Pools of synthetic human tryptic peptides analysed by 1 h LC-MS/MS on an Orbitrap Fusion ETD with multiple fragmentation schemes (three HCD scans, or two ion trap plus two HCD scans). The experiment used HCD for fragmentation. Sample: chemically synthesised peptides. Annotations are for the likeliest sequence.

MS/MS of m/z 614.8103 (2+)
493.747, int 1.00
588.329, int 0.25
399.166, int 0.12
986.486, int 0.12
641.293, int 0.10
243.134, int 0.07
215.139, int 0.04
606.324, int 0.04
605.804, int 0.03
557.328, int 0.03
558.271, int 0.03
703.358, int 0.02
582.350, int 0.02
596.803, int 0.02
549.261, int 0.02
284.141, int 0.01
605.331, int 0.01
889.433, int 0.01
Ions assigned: 588.33 -> y5; 703.36 -> y6; 889.43 -> y7; 986.49 -> y8; 493.75 -> y8^2+; 558.27 -> y9^2+; 243.13 -> b2; 641.29 -> b5; 549.26 -> y9-H2O^2+; 215.14 -> a2; 605.80 -> prec-H2O^2+; 284.14 -> int. PW; 399.17 -> int. PWD
Proposed peptides: {"LEPWDPGMRK": "confident"}
Modifications: none; Molecular formula: C55H85N15O15S; Share of listed intensity explained: 94%; Measured neutral mass: 1227.606 Da